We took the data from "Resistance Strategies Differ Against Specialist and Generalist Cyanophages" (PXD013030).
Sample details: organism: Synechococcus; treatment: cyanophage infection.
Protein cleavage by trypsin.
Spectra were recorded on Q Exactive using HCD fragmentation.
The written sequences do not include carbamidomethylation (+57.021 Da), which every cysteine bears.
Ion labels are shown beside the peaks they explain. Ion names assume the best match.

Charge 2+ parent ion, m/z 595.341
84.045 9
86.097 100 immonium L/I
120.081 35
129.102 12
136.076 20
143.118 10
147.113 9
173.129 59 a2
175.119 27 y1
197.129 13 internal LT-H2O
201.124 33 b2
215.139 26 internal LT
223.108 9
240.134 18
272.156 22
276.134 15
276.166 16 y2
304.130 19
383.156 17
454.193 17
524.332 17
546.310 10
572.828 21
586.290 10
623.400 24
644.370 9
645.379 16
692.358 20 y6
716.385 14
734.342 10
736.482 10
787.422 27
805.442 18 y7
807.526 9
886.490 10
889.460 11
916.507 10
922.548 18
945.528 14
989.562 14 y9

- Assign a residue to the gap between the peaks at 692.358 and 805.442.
  Measured gap 113.084 versus residue mass 113.084: a match to leucine or isoleucine (L/I).

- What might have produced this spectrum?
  {"SIALLTISDTR": "90%"}